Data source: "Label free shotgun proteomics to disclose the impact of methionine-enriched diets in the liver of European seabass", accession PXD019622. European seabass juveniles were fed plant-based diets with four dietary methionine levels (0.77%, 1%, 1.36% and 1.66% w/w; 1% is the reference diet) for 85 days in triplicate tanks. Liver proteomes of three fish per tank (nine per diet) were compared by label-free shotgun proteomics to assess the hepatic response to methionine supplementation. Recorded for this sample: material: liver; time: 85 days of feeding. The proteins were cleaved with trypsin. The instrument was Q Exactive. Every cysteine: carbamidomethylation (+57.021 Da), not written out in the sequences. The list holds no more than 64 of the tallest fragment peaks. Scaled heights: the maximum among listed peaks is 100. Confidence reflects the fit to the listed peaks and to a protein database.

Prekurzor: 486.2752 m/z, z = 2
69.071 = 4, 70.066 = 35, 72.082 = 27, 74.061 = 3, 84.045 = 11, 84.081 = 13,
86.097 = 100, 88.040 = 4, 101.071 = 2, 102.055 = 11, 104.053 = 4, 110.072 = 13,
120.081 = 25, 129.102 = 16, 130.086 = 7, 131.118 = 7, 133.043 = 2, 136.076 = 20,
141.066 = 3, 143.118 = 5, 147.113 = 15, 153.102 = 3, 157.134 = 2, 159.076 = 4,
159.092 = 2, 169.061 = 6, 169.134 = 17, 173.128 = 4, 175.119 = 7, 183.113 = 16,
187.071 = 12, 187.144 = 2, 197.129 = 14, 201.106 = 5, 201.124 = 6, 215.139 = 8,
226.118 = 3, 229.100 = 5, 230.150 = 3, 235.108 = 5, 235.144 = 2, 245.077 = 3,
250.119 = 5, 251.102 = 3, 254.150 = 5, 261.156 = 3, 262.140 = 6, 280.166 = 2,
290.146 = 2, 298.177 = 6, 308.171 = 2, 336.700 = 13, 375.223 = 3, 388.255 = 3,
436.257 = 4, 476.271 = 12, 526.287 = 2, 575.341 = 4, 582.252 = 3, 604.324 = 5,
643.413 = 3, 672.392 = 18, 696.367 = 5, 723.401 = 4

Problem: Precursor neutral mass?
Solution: Subtract 1.00728 from the m/z and multiply the result by 2: 970.536 Da.

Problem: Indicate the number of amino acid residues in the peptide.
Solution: 9 residues in total.

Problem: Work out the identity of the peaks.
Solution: 147.113 [y(1) +K], 262.140 [y(2) +D], 375.223 [y(3) +L], 476.271 [y(4) +T], 575.341 [y(5) +V], 672.392 [y(6) +P], 336.700 [y(6)²⁺], 187.071 [b(2) +EG], 129.102 [y(1)-H2O], 130.086 [y(1)-NH3], 169.061 [b(2)-H2O], 102.055 [a(1)], 159.076 [a(2)], 169.134 [PV-CO internal], 173.128 [VT-CO internal], 183.113 [VT-H2O internal], 187.144 [TL-CO internal], 197.129 [PV internal], 201.124 [VT internal], 215.139 [TL internal], 280.166 [PVT-H2O internal], 298.177 [PVT internal], 526.287 [PVTLD internal], 70.066 [immonium P], 72.082 [immonium V], 74.061 [immonium T], 84.045 [immonium E-H2O], 84.081 [immonium K-NH3], 86.097 [immonium L/I], 88.040 [immonium D]

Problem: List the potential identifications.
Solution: EGIPVTLDK, probability 99%

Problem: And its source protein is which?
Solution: RNA transcription, translation and transport factor protein (rtraf, A0A8P4KFZ1), residues 175 to 183.

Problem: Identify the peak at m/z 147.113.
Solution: m/z 147.113, ion y(1), the last residue (K), charge 1+.

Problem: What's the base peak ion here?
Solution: m/z 86.097: immonium L/I, the immonium ion of leucine or isoleucine.